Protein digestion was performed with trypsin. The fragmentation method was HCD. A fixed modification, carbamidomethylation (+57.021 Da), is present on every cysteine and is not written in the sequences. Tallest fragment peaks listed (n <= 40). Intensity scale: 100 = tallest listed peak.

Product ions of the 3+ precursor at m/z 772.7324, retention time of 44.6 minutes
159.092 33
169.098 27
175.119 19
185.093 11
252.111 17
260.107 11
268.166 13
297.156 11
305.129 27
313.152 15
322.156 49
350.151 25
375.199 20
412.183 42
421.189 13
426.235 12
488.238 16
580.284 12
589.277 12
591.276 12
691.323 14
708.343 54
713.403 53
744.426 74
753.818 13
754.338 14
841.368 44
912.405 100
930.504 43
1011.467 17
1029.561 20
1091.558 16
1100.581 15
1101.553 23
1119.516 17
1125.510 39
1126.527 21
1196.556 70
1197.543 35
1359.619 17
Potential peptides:
1) NHNTIGAPAQDPAVWPSVAAATK (0.90)
Chemical formula: C102H158N30O32; Error: +4.1 ppm; Explained intensity: 31%; Backbone bonds with an ion: 6 of 22; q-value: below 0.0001; Residues the ladder does not order: N1-H2, N3-I5, G6-A7, P8-D11, P12-V14, P16-K23
Ions assigned: [(744.426, "y_8"), (930.504, "y_9"), (252.111, "b_2"), (580.284, "b_5"), (708.343, "b_7"), (1119.516, "b_11"), (691.323, "b_7-NH3"), (268.166, "internal PAV"), (297.156, "internal PAQ"), (412.183, "internal PAQD"), (426.235, "internal PSVAA"), (159.092, "imm W")]
Another precursor seems to contribute: WYANVASYTDAER, charge 2, m/z 773.35; its peaks: y_1 175.119, b_2 350.151, y_3 375.199, b_3 421.189, y_5 591.276, y_6 754.338, y_7 841.368, y_8 912.405, y_9 1011.467, y_10 1125.510, y_11 1196.556, y_12 1359.619